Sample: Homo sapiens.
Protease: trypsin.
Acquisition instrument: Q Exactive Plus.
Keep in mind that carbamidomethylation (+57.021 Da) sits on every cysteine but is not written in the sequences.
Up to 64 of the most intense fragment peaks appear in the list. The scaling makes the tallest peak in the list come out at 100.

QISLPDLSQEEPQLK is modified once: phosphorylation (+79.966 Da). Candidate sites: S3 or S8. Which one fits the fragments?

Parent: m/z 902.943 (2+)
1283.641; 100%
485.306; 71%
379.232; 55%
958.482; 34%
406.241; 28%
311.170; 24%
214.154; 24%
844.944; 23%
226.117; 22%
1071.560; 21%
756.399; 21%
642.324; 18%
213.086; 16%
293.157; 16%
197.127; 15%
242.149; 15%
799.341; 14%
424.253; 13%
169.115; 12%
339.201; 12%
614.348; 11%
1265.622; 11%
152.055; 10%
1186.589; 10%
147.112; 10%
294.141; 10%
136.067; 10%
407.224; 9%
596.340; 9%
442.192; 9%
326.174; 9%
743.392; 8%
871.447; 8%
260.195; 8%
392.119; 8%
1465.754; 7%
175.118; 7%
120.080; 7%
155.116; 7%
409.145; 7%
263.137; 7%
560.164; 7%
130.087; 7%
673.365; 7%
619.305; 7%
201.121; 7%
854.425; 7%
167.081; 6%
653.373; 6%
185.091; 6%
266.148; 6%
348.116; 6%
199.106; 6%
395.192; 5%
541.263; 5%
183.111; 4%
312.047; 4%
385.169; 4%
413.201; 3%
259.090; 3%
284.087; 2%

The residue carrying it is S3: QIS[+79.9663]LPDLSQEEPQLK. y8 at 958.482, y9 at 1071.560 and y11 at 1283.641: consistent with S3, not with S8.

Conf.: very high
Fragment assignments:
- y11, 1283.641
- y4, 485.306
- y8, 958.482
- b3-H3PO4, 311.170
- a2, 214.154
- internal-PQ, 226.117
- y9, 1071.560
- y11^2, 642.324
- internal-PD, 213.086
- b2, 242.149
- b4-H3PO4, 424.253
- internal-PQL, 339.201
- y5, 614.348
- y11-H2O, 1265.622
- y10, 1186.589
- y1, 147.112
- y5-H2O, 596.340
- y6, 743.392
- y7, 871.447
- y2, 260.195
- b3-NH3, 392.119
- y13-H3PO4, 1465.754
- b3, 409.145
- y1-NH3, 130.087
- internal-LS, 201.121
- y7-NH3, 854.425
- internal-PD-CO, 185.091
- internal-LS-H2O, 183.111
- internal-PDLS, 413.201
- internal-EE, 259.090